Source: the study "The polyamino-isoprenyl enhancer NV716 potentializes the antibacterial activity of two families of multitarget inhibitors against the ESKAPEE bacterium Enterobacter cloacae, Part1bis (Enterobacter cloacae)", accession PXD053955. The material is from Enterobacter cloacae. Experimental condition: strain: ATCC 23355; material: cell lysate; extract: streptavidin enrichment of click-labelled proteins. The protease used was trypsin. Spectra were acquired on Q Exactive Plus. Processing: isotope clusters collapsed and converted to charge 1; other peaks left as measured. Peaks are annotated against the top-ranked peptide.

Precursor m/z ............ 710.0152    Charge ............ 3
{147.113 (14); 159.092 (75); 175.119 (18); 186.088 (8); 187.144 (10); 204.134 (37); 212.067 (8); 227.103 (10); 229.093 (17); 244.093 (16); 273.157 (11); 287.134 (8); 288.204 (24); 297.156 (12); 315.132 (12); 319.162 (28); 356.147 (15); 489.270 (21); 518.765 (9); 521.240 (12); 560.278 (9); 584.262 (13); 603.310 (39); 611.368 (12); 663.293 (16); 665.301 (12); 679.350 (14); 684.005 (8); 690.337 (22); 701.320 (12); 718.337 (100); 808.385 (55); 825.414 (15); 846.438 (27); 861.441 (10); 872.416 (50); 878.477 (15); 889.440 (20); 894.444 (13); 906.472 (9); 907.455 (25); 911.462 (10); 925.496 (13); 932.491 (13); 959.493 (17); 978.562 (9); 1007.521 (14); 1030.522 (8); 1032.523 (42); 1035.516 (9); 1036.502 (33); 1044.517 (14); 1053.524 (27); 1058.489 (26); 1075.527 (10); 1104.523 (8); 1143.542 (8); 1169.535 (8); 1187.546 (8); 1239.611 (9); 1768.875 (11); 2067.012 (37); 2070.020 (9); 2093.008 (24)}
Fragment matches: [(147.113, "y(1)"), (204.134, "y(2)"), (319.162, "y(3)"), (489.270, "y(5)"), (603.310, "y(6)"), (718.337, "y(7)"), (889.440, "y(8)"), (1075.527, "y(9)"), (186.088, "b(2)"), (825.414, "b(8)"), (1053.524, "b(10)"), (1239.611, "b(11)"), (701.320, "y(7)-NH3"), (872.416, "y(8)-NH3"), (1058.489, "y(9)-NH3"), (1187.546, "y(10)-NH3"), (1768.875, "y(15)-H2O"), (679.350, "b(7)-NH3"), (808.385, "b(8)-NH3"), (906.472, "b(9)-H2O"), (907.455, "b(9)-NH3"), (1035.516, "b(10)-H2O"), (1036.502, "b(10)-NH3"), (227.103, "int PE"), (287.134, "int K[+43.0058]D"), (356.147, "int PEE"), (584.262, "int PEEVE"), (159.092, "imm W")]
Possible sequences:
  QGGVKPEEVEWK[+43.0058]DNGLDGK - 0.90
Mods: carbamylation on K12
Chemical formula: C91H142N26O33
Share of listed intensity explained: 57%
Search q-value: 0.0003